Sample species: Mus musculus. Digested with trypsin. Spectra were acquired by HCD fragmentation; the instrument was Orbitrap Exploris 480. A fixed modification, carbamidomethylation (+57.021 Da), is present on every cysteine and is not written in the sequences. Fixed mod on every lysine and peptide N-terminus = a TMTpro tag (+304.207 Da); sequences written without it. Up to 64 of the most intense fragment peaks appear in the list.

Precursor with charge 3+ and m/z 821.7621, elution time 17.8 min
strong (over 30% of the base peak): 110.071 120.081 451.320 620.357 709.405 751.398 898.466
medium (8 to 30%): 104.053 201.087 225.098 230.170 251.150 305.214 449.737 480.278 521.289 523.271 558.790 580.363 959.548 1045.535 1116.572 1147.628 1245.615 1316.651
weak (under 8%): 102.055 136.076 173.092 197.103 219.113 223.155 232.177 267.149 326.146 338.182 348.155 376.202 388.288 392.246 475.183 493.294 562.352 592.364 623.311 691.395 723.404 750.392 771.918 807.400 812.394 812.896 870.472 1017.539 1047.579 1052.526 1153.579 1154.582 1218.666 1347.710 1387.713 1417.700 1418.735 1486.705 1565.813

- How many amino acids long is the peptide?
  Length: 16 residues.

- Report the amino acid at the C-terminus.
  Lysine, K.

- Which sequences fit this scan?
  SEVMFFAEATSHLEEK
Reliability: firm

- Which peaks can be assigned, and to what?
  451.320 = y1, 580.363 = y2, 709.405 = y3, 959.548 = y5, 480.278 = y5++, 1147.628 = y7, 1218.666 = y8, 1347.710 = y9, 1418.735 = y10, 1565.813 = y11, 392.246 = b1, 521.289 = b2, 620.357 = b3, 751.398 = b4, 898.466 = b5, 1045.535 = b6, 1116.572 = b7, 1245.615 = b8, 1316.651 = b9, 1417.700 = b10, 562.352 = y2-H2O, 691.395 = y3-H2O, 812.394 = b12-H2O++, 493.294 = a2, 592.364 = a3, 723.404 = a4, 870.472 = a5, 1017.539 = a6, 173.092 = AT internal, 197.103 = SH-CO internal, 201.087 = AE internal, 219.113 = FA internal, 223.155 = HL-CO internal, 225.098 = SH internal, 251.150 = HL internal, 326.146 = TSH internal, 338.182 = SHL internal, 348.155 = FAE internal, 102.055 = imm. E, 104.053 = imm. M, 110.071 = imm. H, 120.081 = imm. F, 305.214 = intact tag, 812.896 = b12-H2O++ isotope